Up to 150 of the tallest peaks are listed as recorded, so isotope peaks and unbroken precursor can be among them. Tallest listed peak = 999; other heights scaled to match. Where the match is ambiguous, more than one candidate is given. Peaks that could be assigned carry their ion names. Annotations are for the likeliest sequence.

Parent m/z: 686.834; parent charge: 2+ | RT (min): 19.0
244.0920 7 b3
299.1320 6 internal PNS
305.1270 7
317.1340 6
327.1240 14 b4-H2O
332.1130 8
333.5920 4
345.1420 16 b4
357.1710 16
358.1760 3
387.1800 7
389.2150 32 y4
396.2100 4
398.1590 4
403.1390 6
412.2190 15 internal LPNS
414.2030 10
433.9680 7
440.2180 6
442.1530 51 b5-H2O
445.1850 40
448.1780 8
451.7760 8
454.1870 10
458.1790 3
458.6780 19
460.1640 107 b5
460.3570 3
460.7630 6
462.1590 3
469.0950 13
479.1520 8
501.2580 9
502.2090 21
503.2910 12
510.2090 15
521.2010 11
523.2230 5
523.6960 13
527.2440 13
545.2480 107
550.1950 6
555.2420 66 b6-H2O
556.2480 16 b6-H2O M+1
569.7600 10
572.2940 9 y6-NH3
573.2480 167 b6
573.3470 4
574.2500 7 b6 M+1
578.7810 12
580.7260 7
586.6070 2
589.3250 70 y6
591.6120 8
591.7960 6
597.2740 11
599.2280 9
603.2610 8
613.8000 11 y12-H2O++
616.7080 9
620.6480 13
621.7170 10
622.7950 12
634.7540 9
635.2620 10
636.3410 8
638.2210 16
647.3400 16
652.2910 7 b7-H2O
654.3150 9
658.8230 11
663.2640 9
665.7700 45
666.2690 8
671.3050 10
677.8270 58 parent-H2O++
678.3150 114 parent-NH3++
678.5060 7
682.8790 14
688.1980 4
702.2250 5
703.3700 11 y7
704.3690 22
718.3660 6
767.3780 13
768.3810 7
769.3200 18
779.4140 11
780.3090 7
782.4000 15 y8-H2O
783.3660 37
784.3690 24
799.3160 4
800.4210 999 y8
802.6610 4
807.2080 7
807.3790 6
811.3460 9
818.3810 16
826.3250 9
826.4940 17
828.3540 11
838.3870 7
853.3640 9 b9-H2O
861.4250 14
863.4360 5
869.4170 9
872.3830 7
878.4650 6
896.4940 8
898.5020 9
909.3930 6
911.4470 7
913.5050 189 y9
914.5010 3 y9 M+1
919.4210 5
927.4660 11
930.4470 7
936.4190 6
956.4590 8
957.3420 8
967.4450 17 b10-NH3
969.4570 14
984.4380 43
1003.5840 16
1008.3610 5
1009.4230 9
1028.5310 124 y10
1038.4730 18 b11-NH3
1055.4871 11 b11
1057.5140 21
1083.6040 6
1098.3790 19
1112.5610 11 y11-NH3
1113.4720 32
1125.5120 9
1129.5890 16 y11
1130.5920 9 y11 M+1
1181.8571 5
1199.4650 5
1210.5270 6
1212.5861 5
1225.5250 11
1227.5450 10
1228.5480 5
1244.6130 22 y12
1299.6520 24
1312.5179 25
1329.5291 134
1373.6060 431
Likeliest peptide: GADTDLPNSIAGNK
How sure: 99%
Could also be: none
Mods: none
Chemical formula: C56H93N17O23
Matched intensity: 54%
Source protein: Aconitate hydratase, mitochondrial (PDIGIT_LOCUS11802, A0A9W4UMG1)
Protein positions: 151-164
Neutral mass: 1371.653 Da
Order not shown by the fragments: G1-A2, S9-I10, G12-K14

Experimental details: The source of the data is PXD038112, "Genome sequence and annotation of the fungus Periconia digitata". Material from Periconia digitata was analysed. Digestion: trypsin. Spectrometer: timsTOF Pro.